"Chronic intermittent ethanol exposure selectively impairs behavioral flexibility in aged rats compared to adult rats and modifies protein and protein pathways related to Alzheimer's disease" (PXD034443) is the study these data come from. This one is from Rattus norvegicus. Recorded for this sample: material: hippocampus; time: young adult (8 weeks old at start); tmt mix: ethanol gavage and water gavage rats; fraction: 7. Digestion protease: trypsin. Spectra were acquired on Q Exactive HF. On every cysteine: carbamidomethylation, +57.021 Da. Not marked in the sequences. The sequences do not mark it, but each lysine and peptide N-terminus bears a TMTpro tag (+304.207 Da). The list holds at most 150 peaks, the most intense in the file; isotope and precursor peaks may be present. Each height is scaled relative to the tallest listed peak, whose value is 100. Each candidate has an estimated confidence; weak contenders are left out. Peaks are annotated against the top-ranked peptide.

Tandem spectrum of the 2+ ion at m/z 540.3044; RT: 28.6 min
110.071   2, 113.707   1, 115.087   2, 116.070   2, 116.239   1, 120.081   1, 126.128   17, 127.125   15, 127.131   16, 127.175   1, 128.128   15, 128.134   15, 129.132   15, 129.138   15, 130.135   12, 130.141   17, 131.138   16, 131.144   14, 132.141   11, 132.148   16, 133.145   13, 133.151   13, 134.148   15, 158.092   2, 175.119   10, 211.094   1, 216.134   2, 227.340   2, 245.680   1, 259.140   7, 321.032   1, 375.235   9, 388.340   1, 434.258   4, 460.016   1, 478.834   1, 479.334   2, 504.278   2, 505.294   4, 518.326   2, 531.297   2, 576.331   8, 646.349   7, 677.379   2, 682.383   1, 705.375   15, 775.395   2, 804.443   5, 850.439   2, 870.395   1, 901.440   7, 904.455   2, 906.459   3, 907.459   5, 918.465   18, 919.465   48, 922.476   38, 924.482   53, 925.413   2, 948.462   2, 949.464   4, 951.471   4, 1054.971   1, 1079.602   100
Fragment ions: 1079.60 is p, 130.14 is reporter ion, 126.13 is reporter ion, 132.15 is reporter ion, 131.14 is reporter ion, 127.13 is reporter ion, 134.15 is reporter ion, 128.13 is reporter ion, 129.14 is reporter ion, 705.38 is b4, 129.13 is reporter ion, 128.13 is reporter ion, 127.13 is reporter ion, 131.14 is reporter ion, 133.15 is reporter ion, 133.15 is reporter ion, 130.14 is reporter ion, 132.14 is reporter ion, 175.12 is y1, 375.24 is y3, 576.33 is b3, 259.14 is y2-17, 646.35 is y6, 804.44 is b5, 505.29 is b2, 434.26 is b1, 677.38 is a4, 531.30 is p-18^2, 504.28 is y4, 158.09 is y1-17
Putative peptide: EAAEVTR
Estimated confidence: 0.99
Modifications: only the fixed ones
Monoisotopic mass: 1078.5943 Da
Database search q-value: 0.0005
Precursor neutral mass: 1078.594 Da
Order not fixed by the main ion series: none